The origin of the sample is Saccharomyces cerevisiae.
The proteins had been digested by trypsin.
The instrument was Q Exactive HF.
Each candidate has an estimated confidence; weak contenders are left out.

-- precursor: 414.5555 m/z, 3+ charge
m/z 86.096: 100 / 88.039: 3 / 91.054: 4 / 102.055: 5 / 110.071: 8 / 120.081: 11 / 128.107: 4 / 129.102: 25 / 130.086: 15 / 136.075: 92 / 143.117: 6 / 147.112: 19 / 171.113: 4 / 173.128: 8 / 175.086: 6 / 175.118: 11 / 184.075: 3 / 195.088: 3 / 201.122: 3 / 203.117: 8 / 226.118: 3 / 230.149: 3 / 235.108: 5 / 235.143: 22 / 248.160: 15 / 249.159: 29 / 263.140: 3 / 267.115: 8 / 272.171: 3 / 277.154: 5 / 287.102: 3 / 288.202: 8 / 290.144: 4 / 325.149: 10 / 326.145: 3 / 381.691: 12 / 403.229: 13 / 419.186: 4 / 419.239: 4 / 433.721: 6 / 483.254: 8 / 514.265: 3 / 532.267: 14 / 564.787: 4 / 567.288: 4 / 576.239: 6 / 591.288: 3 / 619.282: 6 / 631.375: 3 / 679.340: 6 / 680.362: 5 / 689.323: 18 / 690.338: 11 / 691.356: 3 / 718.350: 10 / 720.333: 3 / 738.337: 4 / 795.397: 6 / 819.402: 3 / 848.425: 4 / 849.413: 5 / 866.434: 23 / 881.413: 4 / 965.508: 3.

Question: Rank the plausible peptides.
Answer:
  LYVADRFETK: 99%

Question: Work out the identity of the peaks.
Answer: 86.096 immonium L/I, 88.039 immonium D, 102.055 immonium E, 120.081 immonium F, 129.102 y1-H2O, 130.086 y1-NH3, 136.075 immonium Y, 143.117 int VA-CO, 147.112 y1, 171.113 int VA, 230.149 y2-H2O, 235.143 int YV-CO, 248.160 y2, 249.159 a2, 263.140 int YV, 277.154 b2, 433.721 y7++, 483.254 y8++, 564.787 y9++, 795.397 y6, 848.425 b7-NH3, 849.413 y7-NH3, 866.434 y7, 965.508 y8

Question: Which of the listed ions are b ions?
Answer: b2.

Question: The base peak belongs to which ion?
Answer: The identity of the m/z 86.096 peak is immonium L/I: the immonium ion of leucine or isoleucine.